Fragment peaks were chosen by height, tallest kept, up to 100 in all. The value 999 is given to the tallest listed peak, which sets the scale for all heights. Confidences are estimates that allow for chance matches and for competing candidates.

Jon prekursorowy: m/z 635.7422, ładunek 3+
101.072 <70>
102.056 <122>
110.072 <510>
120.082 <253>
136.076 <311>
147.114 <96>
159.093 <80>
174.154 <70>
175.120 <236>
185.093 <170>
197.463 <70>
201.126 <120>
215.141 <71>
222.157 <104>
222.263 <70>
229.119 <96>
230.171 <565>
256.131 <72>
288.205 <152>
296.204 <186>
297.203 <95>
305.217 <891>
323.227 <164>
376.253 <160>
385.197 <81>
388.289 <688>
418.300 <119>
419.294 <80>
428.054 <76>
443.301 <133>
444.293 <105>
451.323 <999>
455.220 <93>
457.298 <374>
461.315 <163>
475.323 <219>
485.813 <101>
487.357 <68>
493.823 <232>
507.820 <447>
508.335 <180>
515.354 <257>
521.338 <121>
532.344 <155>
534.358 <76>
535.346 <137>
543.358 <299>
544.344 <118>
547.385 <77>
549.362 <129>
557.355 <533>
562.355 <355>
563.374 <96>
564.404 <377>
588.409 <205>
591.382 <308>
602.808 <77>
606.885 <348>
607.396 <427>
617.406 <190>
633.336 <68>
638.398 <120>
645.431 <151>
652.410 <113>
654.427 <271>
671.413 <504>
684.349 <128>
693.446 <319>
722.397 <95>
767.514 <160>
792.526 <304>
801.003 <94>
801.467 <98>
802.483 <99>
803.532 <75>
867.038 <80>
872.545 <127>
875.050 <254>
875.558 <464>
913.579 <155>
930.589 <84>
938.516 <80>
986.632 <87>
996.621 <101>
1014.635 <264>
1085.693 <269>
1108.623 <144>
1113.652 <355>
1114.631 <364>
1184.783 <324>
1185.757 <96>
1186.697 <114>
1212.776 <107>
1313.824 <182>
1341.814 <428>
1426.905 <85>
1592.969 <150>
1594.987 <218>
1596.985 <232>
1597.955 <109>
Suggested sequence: [+304.2071]-RPILETVVEIK[+304.2071]
ID confidence: 99%
Competing matches: -
Modified residues: a TMTpro tag on the N-terminus and a TMTpro tag on K11 | Precursor mass error: +4.8 ppm | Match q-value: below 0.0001 | Source protein: Disks large homolog 2 (Dlg2, Q91XM9) | Position in protein: 185-195 | Order not shown by the fragments: P2-E5
Ion assignments:
- 102.056: immonium E
- 305.217: cleaved tag
- 451.323: y1
- 457.298: b5++
- 461.315: b1
- 507.820: b6++
- 547.385: y2-NH3
- 557.355: b7++
- 564.404: y2
- 606.885: b8++
- 654.427: b3-NH3
- 671.413: b9++
- 693.446: y3
- 767.514: b4-NH3
- 792.526: y4
- 913.579: b5
- 986.632: a6
- 996.621: b6-H2O
- 1014.635: b6
- 1184.783: a8
- 1212.776: b8
- 1313.824: a9
- 1341.814: b9
- 1426.905: y10-H2O

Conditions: In terms of species, the sample is from Mus musculus. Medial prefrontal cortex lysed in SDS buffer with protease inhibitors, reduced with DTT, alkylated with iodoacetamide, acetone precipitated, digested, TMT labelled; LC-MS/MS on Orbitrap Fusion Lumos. The sample: material: medial prefrontal cortex. Digest: trypsin. The peptides were measured on Orbitrap Fusion Lumos.